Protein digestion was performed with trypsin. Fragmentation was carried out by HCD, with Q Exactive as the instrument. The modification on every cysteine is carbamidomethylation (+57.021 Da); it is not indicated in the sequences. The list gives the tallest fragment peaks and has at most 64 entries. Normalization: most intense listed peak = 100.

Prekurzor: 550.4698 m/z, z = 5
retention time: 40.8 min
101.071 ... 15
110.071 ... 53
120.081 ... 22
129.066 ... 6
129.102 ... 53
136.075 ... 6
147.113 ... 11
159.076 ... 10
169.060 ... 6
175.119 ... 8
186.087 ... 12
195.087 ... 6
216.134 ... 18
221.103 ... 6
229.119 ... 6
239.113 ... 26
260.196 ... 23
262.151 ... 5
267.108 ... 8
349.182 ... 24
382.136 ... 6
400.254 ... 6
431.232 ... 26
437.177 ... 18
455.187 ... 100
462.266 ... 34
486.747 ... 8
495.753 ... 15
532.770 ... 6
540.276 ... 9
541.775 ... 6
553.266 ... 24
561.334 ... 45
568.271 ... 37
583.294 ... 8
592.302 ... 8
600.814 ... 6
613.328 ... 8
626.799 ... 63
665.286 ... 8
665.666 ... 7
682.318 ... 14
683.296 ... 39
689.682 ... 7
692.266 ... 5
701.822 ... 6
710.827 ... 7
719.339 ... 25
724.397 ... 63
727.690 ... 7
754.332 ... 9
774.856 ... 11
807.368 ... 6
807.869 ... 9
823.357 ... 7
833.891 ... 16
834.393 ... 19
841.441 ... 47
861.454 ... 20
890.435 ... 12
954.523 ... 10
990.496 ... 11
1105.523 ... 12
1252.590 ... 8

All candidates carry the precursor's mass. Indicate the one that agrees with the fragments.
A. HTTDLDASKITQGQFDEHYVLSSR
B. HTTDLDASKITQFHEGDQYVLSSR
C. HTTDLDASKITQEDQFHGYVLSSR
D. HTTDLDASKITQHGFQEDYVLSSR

HTTDLDASKITQGQFDEHYVLSSR, option A.

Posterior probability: 99%
Fragment assignments: 455.19 b4, 724.40 y6, 626.80 y10^2+, 110.07 imm. H, 561.33 y5, 683.30 b6, 568.27 b5, 462.27 y4, 431.23 y7^2+, 239.11 b2, 719.34 y12^2+, 553.27 y9^2+, 349.18 y3, 120.08 imm. F, 861.45 y7, 834.39 y14^2+ isotope, 437.18 b4-H2O, 216.13 internal SK, 833.89 y14^2+, 101.07 imm. Q, 495.75 y8^2+, 682.32 y11-NH3^2+, 186.09 internal QG, 890.44 y15^2+, 1105.52 y9, 774.86 y13-NH3^2+, 990.50 y8, 159.08 internal AS, 754.33 b7, 540.28 a5, 486.75 y8-H2O^2+, 1252.59 y10, 583.29 b11-H2O^2+, 592.30 b11^2+, 175.12 y1, 665.29 b6-H2O, 267.11 internal EH, 665.67 y17^3+, 710.83 y12-NH3^2+, 727.69 y19^3+, 823.36 b8-H2O, 400.25 internal ASKI, 382.14 internal DEH, 532.77 b10-H2O^2+, 221.10 b2-H2O, 136.08 imm. Y, 229.12 internal DL, 541.78 b10^2+, 262.15 y2